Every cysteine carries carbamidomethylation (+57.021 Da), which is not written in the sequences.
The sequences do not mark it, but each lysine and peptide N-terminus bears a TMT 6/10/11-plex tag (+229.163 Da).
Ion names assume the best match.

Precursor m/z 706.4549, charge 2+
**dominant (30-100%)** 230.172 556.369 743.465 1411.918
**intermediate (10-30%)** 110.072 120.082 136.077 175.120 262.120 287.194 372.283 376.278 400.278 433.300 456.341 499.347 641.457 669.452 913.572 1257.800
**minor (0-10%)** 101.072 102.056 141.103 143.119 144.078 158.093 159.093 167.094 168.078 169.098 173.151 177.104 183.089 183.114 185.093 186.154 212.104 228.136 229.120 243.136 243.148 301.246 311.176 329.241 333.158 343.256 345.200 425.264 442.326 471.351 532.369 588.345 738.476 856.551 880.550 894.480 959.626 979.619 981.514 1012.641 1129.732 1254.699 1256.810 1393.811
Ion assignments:
y(1) 376.28
y(2) 433.30
y(3) 532.37
y(5) 743.47
y(6) 856.55
y(7) 913.57
y(8) 1012.64
b(1) 287.19
b(2) 400.28
b(3) 499.35
b(4) 556.37
b(5) 669.45
b(7) 880.55
b(8) 979.62
a(2) 372.28
a(3) 471.35
a(5) 641.46
prec 1411.92
internal-PNV 311.18
whole tag 230.17
Top candidate: GIVGLPNVGK
ID confidence: 99%
Mods: only the fixed ones
Matched intensity: 61%
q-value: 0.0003
From protein: Ribosome-binding ATPase YchF (ychF, Q0K6G9)

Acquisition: The specimen is from Cupriavidus necator H16. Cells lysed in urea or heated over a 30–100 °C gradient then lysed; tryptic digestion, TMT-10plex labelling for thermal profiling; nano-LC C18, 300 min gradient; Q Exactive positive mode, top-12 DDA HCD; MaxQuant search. Digested with trypsin. Acquisition instrument: Q Exactive. Peaks come from MaxQuant's processed lists, in which most multiply charged fragments are given as 1+.